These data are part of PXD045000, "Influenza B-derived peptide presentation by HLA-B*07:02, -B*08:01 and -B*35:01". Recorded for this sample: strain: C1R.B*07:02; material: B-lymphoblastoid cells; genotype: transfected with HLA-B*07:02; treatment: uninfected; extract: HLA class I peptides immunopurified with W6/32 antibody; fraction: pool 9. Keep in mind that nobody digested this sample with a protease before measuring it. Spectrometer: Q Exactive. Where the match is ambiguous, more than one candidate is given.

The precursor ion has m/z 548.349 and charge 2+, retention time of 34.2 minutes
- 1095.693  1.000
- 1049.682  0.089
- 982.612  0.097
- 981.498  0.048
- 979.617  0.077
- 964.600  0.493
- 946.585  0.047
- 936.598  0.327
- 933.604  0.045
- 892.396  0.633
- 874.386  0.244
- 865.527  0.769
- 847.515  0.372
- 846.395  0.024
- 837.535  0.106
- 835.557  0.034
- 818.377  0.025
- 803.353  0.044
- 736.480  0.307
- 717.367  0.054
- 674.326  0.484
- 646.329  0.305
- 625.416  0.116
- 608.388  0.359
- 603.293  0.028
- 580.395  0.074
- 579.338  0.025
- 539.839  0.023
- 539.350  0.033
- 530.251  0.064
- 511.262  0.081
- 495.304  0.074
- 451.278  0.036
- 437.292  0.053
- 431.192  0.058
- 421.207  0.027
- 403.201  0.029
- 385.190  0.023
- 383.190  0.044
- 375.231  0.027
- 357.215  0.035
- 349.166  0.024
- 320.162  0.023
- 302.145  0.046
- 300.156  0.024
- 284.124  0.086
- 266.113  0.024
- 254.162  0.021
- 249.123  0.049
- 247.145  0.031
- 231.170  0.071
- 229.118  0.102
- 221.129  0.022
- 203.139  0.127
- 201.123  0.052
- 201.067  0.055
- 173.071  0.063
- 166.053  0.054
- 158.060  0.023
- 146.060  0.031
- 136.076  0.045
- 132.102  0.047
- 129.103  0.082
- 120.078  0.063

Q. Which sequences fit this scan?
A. RPQIIKEVL
Probability: 90%
Lower-ranked matches: ARGLPLKEVL (10%)
The fragments do not clearly separate these candidates.

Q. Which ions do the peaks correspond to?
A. precursor = 1095.693 | b7 = 865.527 | b8 = 964.600 | b7-H2O = 847.515 | b5 = 608.388 | a8 = 936.598 | b6 = 736.480 | a7 = 837.535 | a5 = 580.395 | b4 = 495.304 | y2 = 231.170 | b8-H2O = 946.585 | y1 = 132.102 | int. KEV = 357.215 | precursor-NH3^2 = 539.839 | b2 = 254.162